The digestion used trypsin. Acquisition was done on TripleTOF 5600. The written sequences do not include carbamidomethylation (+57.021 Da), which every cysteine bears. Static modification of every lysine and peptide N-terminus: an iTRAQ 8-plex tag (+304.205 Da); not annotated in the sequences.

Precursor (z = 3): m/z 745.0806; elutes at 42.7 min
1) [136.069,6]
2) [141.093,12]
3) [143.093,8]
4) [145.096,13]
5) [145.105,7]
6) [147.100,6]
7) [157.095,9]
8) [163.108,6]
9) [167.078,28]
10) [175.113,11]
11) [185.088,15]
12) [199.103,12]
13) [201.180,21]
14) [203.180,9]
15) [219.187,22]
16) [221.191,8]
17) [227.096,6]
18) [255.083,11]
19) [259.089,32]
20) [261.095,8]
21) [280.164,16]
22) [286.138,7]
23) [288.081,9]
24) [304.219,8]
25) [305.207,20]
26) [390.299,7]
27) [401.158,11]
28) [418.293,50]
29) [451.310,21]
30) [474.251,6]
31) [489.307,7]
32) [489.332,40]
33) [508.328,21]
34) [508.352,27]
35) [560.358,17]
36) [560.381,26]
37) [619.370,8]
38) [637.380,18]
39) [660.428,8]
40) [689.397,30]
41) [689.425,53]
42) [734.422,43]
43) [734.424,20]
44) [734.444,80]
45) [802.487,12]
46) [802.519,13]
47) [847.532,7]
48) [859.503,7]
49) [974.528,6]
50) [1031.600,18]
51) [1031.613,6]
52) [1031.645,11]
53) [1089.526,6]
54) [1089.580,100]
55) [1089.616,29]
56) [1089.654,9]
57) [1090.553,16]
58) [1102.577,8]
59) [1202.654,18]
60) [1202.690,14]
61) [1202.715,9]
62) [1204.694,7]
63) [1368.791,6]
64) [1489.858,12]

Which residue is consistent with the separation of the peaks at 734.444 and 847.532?
Observed difference: 113.088. Matching residue: leucine or isoleucine (L/I). Residue mass: 113.084.

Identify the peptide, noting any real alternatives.
LAAELGDDLPSLPEGK (prob. 99%)

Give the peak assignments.
451.310 y1
637.380 y3
734.444 y4
847.532 y5
1031.600 y7
418.293 b1
489.332 b2
560.381 b3
689.425 b4
802.487 b5
859.503 b6
974.528 b7
1089.580 b8
1202.654 b9
619.370 y3-H2O
390.299 a1
286.138 int. LGD
288.081 int. GDD